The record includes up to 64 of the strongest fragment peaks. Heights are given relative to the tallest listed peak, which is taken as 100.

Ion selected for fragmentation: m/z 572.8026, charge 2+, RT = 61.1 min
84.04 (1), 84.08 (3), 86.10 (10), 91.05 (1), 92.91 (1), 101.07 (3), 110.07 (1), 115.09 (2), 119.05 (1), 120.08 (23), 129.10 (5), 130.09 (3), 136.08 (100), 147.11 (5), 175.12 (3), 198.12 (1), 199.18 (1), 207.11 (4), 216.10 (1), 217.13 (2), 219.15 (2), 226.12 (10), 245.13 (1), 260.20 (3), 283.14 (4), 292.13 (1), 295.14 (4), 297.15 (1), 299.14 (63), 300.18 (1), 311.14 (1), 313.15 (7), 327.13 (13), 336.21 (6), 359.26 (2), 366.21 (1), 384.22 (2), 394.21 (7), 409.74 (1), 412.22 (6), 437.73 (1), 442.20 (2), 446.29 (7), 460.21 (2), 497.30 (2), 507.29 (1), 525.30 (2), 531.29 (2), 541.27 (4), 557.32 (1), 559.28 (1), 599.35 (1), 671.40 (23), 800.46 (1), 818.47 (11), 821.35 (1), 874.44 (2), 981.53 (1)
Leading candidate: YYFPQSVLK
How sure: confident, 99%
Not ruled out: nothing close
Molecular formula: C57H81N11O14; Mass error: -5.1 ppm; Intensity explained: 87%; Backbone bonds with an ion: 7 of 8; Protein match: NADH-quinone oxidoreductase subunit I (nuoI, A0A0K2G7L4)
Ions assigned: imm(Q-NH3) (84.04), imm(K-NH3) (84.08), imm(L/I) (86.10), imm(Q) (101.07), imm(F) (120.08), y1-H2O (129.10), y1-NH3 (130.09), imm(Y) (136.08), y1 (147.11), PQ-CO internal (198.12), QS internal (216.10), FP-CO internal (217.13), PQ internal (226.12), FP internal (245.13), y2 (260.20), YF-CO internal (283.14), PQS-H2O internal (295.14), a2 (299.14), YF internal (311.14), PQS internal (313.15), b2 (327.13), y6++ (336.21), y3 (359.26), y7++ (409.74), PQSV internal (412.22), y4 (446.29), FPQS internal (460.21), PQSVL internal (525.30), y5-NH3 (557.32), y6 (671.40), y7-H2O (800.46), y7 (818.47), y8 (981.53)

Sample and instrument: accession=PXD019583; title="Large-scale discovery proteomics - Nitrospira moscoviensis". organism=Nitrospira moscoviensis. The digesting enzyme was trypsin. Spectra from Q Exactive.